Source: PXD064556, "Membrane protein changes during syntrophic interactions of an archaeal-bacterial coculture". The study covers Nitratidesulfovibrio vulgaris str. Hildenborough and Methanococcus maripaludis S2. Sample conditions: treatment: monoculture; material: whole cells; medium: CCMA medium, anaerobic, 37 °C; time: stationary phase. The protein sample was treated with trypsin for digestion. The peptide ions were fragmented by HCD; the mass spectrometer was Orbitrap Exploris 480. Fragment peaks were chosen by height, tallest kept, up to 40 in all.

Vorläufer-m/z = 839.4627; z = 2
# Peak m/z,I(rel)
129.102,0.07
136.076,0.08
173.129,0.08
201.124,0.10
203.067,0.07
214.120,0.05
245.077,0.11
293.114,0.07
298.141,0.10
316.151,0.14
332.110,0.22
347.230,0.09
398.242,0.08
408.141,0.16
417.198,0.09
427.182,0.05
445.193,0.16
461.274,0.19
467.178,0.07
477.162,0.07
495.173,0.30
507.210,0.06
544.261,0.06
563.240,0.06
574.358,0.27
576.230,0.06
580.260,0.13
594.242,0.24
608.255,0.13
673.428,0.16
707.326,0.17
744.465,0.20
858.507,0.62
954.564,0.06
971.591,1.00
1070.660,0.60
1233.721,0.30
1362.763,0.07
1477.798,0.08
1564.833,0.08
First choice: ISDEYVINAVLNSLK
Match probability: 99%
Modified residues: none; Formula: C75H124N18O25; Intensity explained: 91%; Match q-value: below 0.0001; Taxon: Methanococcus maripaludis; Precursor neutral mass: 1676.911 Da
Ions assigned: 129.102 -> y(1)-H2O, 136.076 -> immonium Y, 173.129 -> a(2), 201.124 -> b(2), 203.067 -> int SD, 245.077 -> int DE, 293.114 -> int EY, 298.141 -> b(3)-H2O, 316.151 -> b(3), 332.110 -> int SDE, 347.230 -> y(3), 398.242 -> int VINA, 408.141 -> int DEY, 417.198 -> a(4), 427.182 -> b(4)-H2O, 445.193 -> b(4), 461.274 -> y(4), 495.173 -> int SDEY, 507.210 -> int DEYV, 574.358 -> y(5), 580.260 -> a(5), 608.255 -> b(5), 673.428 -> y(6), 707.326 -> b(6), 744.465 -> y(7), 858.507 -> y(8), 954.564 -> y(9)-NH3, 971.591 -> y(9), 1070.660 -> y(10), 1233.721 -> y(11), 1362.763 -> y(12), 1477.798 -> y(13), 1564.833 -> y(14)